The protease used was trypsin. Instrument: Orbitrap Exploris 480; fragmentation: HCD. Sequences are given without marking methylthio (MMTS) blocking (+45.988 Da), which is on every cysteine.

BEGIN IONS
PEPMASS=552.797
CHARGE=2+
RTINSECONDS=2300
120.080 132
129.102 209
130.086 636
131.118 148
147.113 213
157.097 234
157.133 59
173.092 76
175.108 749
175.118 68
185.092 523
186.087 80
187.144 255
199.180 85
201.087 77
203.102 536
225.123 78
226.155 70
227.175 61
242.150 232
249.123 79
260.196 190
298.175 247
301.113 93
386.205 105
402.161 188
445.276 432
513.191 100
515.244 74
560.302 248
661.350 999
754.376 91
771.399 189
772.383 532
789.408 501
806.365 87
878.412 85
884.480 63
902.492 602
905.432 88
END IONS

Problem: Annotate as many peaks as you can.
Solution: 147.11 = y1 +K, 260.20 = y2 +L, 445.28 = y4 +GQ, 560.30 = y5 +D, 661.35 = y6 +T, 789.41 = y7 +Q, 902.49 = y8 +L, 203.10 = b2 +TT, 129.10 = y1-H2O, 130.09 = y1-NH3, 771.40 = y7-H2O, 772.38 = y7-NH3, 386.21 = y7-H2O++, 884.48 = y8-H2O, 185.09 = b2-H2O, 298.18 = b3-H2O, 175.11 = a2, 186.09 = internal GQ, 242.15 = internal LQ, 301.11 = internal DGQ, 402.16 = internal QTDG

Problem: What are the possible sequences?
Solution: TTLQTDGQLK, probability 99%

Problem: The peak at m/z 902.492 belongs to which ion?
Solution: At m/z 902.492: y8, corresponding to the last 8 residues (LQTDGQLK), charge 1+.